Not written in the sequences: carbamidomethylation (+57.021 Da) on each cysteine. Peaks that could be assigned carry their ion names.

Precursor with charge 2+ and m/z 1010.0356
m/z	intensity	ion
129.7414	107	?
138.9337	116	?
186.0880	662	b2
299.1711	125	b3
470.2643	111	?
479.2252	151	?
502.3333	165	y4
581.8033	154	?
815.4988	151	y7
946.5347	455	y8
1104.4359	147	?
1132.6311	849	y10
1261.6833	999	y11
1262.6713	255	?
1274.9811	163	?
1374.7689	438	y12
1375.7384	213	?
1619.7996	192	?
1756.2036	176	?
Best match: ANLTNMLESVMAELTLLR - 90%
Chemical formula: C86H151N23O28S2
Calculated monoisotopic mass: 2018.0540 Da
Matched intensity: 68%
Bonds covered: 8 of 17
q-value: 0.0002
Protein: Retrotransposon Gag-like protein 6 (RTL6, Q6ICC9)
Species: Homo sapiens
Neutral mass: 2018.057 Da
Stretches of unproven order: A1-N2, T4-M6, S9-V10, A12-L14, T15-R18

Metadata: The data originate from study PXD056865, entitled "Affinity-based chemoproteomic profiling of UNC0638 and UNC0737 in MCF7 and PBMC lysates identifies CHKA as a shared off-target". Sampled organism(s): Homo sapiens. Sample conditions: strain: MCF7; material: whole cell lysate; extract: affinity pull-down on immobilised UNC0965 (biotinylated UNC0638). Digestion: trypsin. Spectra were acquired on Q Exactive. Processing: isotope clusters collapsed and converted to charge 1; other peaks left as measured.